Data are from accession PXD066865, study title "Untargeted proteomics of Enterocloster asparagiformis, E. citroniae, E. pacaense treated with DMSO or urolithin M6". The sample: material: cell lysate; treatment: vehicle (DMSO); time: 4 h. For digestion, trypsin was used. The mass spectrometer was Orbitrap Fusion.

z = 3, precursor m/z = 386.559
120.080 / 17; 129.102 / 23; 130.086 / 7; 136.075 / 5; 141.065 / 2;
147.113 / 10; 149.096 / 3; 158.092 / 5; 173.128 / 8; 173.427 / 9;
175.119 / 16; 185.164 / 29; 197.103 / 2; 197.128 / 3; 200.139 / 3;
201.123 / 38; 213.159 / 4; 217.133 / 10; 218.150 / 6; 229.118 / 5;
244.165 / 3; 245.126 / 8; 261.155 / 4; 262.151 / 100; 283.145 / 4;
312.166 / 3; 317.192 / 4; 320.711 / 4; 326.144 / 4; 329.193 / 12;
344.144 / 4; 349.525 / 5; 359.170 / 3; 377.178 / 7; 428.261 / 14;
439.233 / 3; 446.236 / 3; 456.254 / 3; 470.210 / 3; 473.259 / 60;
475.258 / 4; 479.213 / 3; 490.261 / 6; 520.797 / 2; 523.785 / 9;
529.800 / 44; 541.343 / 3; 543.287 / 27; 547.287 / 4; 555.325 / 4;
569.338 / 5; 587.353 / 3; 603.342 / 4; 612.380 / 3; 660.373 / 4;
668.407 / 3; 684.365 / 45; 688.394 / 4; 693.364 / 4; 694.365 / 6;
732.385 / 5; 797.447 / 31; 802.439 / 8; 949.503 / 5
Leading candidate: VIGREIIDSR
Estimated confidence: firm
Chemical formula: C49H88N16O16
Matched intensity: 50%
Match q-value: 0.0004
Annotation: 158.092 (y1-17), 175.119 (y1), 185.164 (a2), 201.123 (int(ID-28)), 213.159 (b2), 229.118 (int(ID)), 245.126 (y2-17), 262.151 (y2), 359.170 (y3-18), 377.178 (y3), 456.254 (int(IGRE)), 473.259 (y8(2+)), 490.261 (y4), 520.797 (y9-18(2+)), 529.800 (y9(2+)), 555.325 (b5), 603.342 (y5), 668.407 (b6), 732.385 (y6)